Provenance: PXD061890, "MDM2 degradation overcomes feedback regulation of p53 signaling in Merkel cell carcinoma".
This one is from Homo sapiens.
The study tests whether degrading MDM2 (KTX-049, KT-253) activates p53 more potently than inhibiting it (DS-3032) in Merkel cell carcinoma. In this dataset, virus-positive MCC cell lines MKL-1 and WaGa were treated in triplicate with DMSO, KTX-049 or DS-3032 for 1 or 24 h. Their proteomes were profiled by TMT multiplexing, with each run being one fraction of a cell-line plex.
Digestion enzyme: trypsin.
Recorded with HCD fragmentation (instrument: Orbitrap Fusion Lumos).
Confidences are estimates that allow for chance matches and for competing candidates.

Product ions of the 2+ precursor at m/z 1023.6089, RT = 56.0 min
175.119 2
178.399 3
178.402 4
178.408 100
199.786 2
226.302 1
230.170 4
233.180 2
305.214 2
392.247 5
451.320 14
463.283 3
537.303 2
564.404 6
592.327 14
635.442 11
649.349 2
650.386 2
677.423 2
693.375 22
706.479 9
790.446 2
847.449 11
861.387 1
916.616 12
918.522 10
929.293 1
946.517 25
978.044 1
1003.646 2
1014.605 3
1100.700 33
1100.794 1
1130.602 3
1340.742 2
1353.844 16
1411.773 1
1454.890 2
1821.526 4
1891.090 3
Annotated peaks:
intact tag 305.214
b1+ 392.247
y1+ 451.320
b2+ 463.283
int PSPIAA 537.303
y2+ 564.404
b3+ 592.327
y3+ 635.442
y11++ 677.423
b4+ 693.375
y4+ 706.479
b6+ 847.449
y6+ 916.616
a7+ 918.522
b7+ 946.517
y7+ 1003.646
precursor-H2O++ 1014.605
y8+ 1100.700
b9+ 1130.602
b11+ 1340.742
y11+ 1353.844
b12+ 1411.773
y12+ 1454.890
Top candidate: [TMTpro]-SAETPGVPSPIAALK[TMTpro]
Certainty: 0.99
PTMs: a TMTpro tag on the N-terminus and a TMTpro tag on K15
Monoisotopic mass: 2045.2018 Da
Precursor error: +0.7 ppm
Bond coverage: 12 of 14
Protein: Interferon regulatory factor 2-binding protein 1 (IRF2BP1, Q8IU81)
Protein positions: 413-427
Organism: Homo sapiens
Precursor neutral mass: 2045.203 Da